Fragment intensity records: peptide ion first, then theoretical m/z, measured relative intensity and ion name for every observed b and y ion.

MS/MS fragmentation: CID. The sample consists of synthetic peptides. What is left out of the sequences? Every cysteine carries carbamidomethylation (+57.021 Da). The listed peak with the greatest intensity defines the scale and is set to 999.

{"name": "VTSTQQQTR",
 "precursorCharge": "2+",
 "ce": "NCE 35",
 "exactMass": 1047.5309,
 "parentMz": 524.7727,
 "peakList": [[175.1190, 49, "y1"], [201.1234, 8, "b2"], [276.1666, 498, "y2"], [288.1554, 452, "b3"], [381.1987, 10, "y6^2+"], [389.2031, 139, "b4"], [404.2252, 16, "y3"], [475.2385, 25, "y8^2+"], [517.2617, 48, "b5"], [532.2838, 58, "y4"], [645.3203, 6, "b6"], [660.3423, 310, "y5"], [761.3900, 277, "y6"], [773.3788, 999, "b7"], [848.4221, 5, "y7"], [874.4265, 48, "b8"], [949.4697, 15, "y8"]]}

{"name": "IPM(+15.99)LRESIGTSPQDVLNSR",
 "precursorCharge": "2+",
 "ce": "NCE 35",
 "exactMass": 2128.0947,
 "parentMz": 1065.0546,
 "peakList": [[376.1939, 24, "y3"], [471.2636, 7, "b4"], [489.2780, 44, "y4"], [507.2761, 5, "b9^2+"], [508.2620, 8, "y9^2+"], [558.7858, 9, "y10^2+"], [587.2966, 21, "y11^2+"], [588.3464, 999, "y5"], [601.3159, 16, "b11^2+"], [627.3647, 15, "b5"], [643.8386, 11, "y12^2+"], [703.3734, 68, "y6"], [756.4073, 73, "b6"], [771.3851, 20, "b14^2+"], [820.9193, 21, "b15^2+"], [831.4319, 27, "y7"], [843.4393, 22, "b7"], [877.4613, 85, "b16^2+"], [928.4847, 228, "y8"], [934.4827, 58, "b17^2+"], [956.5234, 95, "b8"], [959.9862, 140, "y17^2+"], [977.9988, 43, "b18^2+"], [1008.5126, 199, "y18^2+"], [1013.5448, 34, "b9"], [1015.5167, 283, "y9"], [1114.5925, 31, "b10"], [1116.5643, 39, "y10"], [1173.5858, 132, "y11"], [1201.6245, 47, "b11"], [1286.6699, 38, "y12"], [1373.7019, 195, "y13"], [1426.7358, 22, "b13"], [1502.7445, 78, "y14"], [1541.7628, 644, "b14"], [1640.8312, 24, "b15"], [1753.9153, 9, "b16"], [1771.9297, 2, "y16"], [1867.9583, 18, "b17"], [1954.9902, 65, "b18"]]}

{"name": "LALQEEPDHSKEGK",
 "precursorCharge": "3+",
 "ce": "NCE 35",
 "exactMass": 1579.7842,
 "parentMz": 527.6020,
 "peakList": [[185.1284, 92, "b2"], [204.1343, 26, "y2"], [231.1396, 1, "y4^2+"], [274.6556, 1, "y5^2+"], [298.2125, 37, "b3"], [333.1768, 5, "y3"], [343.1850, 28, "y6^2+"], [400.6985, 2, "y7^2+"], [426.2711, 35, "b4"], [449.2249, 98, "y8^2+"], [461.2718, 31, "y4"], [513.7462, 66, "y9^2+"], [517.2511, 10, "b9^2+"], [548.3038, 15, "y5"], [555.3137, 23, "b5"], [560.7671, 14, "b10^2+"], [578.2675, 232, "y10^2+"], [624.8146, 38, "b11^2+"], [642.2968, 274, "y11^2+"], [684.3563, 30, "b6"], [685.3628, 16, "y6"], [689.3359, 151, "b12^2+"], [698.8388, 999, "y12^2+"], [717.8466, 13, "b13^2+"], [734.3574, 294, "y13^2+"], [781.4091, 1, "b7"], [800.3897, 1, "y7"], [896.4360, 11, "b8"], [897.4424, 6, "y8"], [1026.4851, 2, "y9"], [1155.5277, 4, "y10"], [1248.6219, 1, "b11"]]}

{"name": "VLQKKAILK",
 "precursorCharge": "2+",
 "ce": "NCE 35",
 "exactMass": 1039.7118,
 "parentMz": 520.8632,
 "peakList": [[147.1128, 20, "y1"], [213.1598, 169, "b2"], [235.1603, 217, "b4^2+"], [260.1969, 175, "y2"], [299.2078, 13, "b5^2+"], [334.7263, 8, "b6^2+"], [341.2183, 132, "b3"], [350.7576, 25, "y6^2+"], [373.2809, 83, "y3"], [391.2683, 67, "b7^2+"], [414.7869, 316, "y7^2+"], [444.3181, 191, "y4"], [447.8104, 681, "b8^2+"], [469.3133, 82, "b4"], [471.3289, 732, "y8^2+"], [572.4130, 312, "y5"], [597.4083, 97, "b5"], [668.4454, 119, "b6"], [700.5080, 426, "y6"], [781.5294, 387, "b7"], [828.5665, 353, "y7"], [894.6135, 999, "b8"], [941.6506, 14, "y8"]]}